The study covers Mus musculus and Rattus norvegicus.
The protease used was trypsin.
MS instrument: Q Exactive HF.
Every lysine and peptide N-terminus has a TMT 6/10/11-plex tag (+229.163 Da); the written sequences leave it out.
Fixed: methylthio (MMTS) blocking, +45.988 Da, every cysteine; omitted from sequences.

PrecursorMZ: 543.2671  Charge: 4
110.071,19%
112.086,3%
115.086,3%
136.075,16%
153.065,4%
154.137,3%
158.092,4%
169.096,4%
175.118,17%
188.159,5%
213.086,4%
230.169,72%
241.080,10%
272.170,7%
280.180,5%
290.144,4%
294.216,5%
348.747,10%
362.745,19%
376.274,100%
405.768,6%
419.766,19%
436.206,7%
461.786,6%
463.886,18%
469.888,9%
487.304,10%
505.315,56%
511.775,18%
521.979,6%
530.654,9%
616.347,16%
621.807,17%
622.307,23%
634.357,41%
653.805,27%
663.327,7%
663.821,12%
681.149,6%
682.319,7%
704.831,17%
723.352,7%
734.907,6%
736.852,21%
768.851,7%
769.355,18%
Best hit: KHNM(ox)CGDTEEEK (0.99)
Mods: oxidation on M4
Calculated mass: 2169.0473 Da
Error: -3.7 ppm
Share of listed intensity explained: 58%
Identified fragments:
mz,ion
110.071,immonium H
230.169,cleaved tag
280.180,b3^3
294.216,b1^2
362.745,b2^2
376.274,y1
419.766,b3^2
436.206,b7^3
469.888,b8^3
487.304,y2-H2O
505.315,y2
616.347,y3-H2O
634.357,y3
653.805,b7^2
768.851,b9^2